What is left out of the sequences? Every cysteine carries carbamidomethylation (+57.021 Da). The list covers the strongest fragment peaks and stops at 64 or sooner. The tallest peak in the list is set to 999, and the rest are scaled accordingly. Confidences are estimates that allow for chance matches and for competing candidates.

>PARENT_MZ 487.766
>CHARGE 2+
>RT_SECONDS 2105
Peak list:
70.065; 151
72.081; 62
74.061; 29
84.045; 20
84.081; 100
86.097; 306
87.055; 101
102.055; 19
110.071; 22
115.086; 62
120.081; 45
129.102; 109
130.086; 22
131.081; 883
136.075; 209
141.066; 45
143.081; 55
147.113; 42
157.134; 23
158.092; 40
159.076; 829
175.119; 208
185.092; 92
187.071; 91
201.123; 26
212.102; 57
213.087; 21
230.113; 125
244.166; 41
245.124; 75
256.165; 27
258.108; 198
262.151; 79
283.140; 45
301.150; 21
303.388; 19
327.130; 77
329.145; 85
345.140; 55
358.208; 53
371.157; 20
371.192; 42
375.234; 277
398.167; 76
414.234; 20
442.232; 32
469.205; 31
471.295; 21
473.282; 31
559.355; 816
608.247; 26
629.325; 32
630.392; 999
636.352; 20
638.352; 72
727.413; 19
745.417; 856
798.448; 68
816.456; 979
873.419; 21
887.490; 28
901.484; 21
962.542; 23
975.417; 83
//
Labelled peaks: 175.119 y1 +R, 262.151 y2 +S, 375.234 y3 +L, 559.355 y5 +AI, 630.392 y6 +A, 745.417 y7 +D, 816.456 y8 +A, 887.490 y9 +A, 159.076 b2 +SA, 230.113 b3 +A, 345.140 b4 +D, 158.092 y1-NH3, 245.124 y2-NH3, 358.208 y3-NH3, 471.295 y4-NH3, 727.413 y7-H2O, 798.448 y8-H2O, 141.066 b2-H2O, 212.102 b3-H2O, 327.130 b4-H2O, 398.167 b5-H2O, 469.205 b6-H2O, 131.081 a2, 115.086 int. AA-CO, 143.081 int. AA, 187.071 int. AD, 201.123 int. LS, 256.165 int. AAI, 258.108 int. AAD, 329.145 int. AADA, 371.192 int. DAAI, 86.097 immonium L/I
Best hit: SAADAAILSR
Probability: 0.99
Elemental formula: C40H71N13O15
Matched intensity: 83%
Bond coverage: 8 of 9
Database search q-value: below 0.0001
Protein's organism: Schistosoma mansoni

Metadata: Sample species: Schistosoma mansoni. Digestion was done with trypsin. Tandem mass spectra were obtained on Q Exactive HF.